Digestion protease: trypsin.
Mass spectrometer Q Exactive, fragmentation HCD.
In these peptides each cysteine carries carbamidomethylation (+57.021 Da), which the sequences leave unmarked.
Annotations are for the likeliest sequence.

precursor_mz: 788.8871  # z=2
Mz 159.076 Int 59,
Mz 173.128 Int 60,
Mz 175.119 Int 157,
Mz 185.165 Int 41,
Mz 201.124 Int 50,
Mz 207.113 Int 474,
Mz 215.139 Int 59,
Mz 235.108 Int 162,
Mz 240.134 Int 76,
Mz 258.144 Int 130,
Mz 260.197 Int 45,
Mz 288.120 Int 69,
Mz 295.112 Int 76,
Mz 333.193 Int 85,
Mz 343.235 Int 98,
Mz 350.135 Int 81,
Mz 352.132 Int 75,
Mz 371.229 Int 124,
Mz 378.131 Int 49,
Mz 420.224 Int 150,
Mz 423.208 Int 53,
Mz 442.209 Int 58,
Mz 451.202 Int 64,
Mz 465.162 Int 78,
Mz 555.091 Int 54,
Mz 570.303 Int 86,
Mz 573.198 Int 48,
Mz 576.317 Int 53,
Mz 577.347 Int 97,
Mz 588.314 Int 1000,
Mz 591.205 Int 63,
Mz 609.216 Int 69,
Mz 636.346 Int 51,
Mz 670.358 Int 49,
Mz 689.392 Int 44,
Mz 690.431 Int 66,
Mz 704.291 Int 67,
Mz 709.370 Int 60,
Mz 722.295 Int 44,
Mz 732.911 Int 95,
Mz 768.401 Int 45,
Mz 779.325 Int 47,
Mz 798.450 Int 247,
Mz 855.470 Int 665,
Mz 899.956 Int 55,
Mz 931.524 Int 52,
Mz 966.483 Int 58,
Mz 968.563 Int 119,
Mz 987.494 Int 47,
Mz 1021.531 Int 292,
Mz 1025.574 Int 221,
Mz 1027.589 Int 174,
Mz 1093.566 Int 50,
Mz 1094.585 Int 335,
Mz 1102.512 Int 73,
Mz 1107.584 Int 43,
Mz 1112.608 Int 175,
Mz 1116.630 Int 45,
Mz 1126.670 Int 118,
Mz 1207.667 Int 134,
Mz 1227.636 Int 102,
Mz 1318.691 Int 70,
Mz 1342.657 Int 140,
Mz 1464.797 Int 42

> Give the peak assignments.
- 333.193: y2
- 420.224: y3
- 588.314: y5
- 798.450: y7
- 855.470: y8
- 968.563: y9
- 1025.574: y10
- 1112.608: y11
- 1227.636: y12
- 1342.657: y13
- 235.108: b2
- 350.135: b3
- 465.162: b4
- 609.216: b6
- 722.295: b7
- 779.325: b8
- 570.303: y5-18
- 1094.585: y11-18
- 591.205: b6-18
- 704.291: b7-18
- 207.113: a2
- 159.076: internal-AS
- 240.134: internal-SGL-18
- 258.144: internal-SGL
- 378.131: internal-FDD
- 442.209: internal-PASW

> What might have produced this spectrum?
SFDDSGLGPIPASWK
Chance of being right: 99%